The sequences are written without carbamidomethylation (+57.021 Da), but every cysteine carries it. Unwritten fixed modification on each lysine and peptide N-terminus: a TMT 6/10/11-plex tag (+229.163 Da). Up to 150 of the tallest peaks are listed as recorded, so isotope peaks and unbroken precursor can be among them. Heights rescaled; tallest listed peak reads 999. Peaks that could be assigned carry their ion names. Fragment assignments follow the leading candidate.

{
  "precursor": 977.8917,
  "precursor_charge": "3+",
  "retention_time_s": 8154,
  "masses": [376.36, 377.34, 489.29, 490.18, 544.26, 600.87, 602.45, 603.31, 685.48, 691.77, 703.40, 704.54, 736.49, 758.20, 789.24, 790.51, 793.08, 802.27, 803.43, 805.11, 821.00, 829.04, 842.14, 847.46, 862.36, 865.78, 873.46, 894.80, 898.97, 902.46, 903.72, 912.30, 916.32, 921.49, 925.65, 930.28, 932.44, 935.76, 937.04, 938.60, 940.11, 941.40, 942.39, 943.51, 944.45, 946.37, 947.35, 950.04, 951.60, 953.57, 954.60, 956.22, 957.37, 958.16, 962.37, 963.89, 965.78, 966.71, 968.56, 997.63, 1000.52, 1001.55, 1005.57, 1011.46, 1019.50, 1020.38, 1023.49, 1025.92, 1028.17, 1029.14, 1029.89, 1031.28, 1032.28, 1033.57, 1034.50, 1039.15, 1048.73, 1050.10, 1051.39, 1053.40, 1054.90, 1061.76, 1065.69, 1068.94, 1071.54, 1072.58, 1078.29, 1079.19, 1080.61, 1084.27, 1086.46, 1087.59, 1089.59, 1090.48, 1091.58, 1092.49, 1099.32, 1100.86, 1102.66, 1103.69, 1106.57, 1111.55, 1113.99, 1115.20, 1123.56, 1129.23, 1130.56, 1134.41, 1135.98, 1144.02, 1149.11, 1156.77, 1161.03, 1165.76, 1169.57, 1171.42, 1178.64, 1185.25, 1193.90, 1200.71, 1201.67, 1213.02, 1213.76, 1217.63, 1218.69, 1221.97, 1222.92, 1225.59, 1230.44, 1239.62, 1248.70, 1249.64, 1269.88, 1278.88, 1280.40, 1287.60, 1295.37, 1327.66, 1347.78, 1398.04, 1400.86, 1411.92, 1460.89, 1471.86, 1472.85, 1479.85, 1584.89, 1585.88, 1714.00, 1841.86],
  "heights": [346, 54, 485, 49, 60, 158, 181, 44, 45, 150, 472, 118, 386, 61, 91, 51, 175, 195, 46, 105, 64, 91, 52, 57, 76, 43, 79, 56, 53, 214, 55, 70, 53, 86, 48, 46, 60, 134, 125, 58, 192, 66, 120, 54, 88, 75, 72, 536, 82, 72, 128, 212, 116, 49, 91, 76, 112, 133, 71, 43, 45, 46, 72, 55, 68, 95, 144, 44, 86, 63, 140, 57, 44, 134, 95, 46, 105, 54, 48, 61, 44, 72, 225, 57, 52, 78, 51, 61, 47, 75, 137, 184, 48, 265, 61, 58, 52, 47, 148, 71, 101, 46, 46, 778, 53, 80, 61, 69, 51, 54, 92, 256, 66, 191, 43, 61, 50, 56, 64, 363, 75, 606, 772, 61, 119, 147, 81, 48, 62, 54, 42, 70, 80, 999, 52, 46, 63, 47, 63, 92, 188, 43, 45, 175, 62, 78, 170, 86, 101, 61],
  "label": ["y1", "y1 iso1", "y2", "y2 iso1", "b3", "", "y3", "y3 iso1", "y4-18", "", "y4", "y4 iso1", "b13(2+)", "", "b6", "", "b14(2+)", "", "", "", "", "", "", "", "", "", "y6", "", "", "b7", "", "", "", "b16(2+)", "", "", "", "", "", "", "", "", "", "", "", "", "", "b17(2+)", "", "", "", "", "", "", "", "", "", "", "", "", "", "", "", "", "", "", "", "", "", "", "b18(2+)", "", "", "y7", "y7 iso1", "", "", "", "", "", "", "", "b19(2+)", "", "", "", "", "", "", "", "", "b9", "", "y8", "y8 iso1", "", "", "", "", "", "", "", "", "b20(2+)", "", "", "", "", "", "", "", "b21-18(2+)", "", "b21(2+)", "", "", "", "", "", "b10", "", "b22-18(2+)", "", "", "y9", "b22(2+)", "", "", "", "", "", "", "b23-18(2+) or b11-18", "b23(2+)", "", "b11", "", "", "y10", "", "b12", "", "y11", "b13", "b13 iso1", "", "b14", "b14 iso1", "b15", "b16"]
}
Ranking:
1. VNTSSALANISLALEQGCAVTLLK, probability 99%
Calculated mass: 2930.6516 Da
Precursor error: +0.6 ppm
Explained intensity: 51%
Backbone bonds with an ion: 18 of 23
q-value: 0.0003
Measured neutral mass: 2930.653 Da
Residues the ladder does not order: V1-T3, S4-A6, A8-N9

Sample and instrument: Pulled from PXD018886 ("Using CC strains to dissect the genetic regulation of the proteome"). Sample organism: Mus musculus. Liver proteomes from male and female mice of 58 Collaborative Cross inbred strains were profiled to study genetic and sex regulation of protein abundance and map protein QTLs. Samples were multiplexed in twelve TMT11plex sets with a pooled reference channel, each fractionated before LC-MS/MS. Sample details: material: liver; strain: Collaborative Cross inbred strains (mixed); mixed: 10 Collaborative Cross mice of both sexes plus pooled reference channel. Peptides were generated by digestion with trypsin. These are CID spectra acquired on Orbitrap Fusion Lumos. Fragment m/z values are accurate only to about 0.5.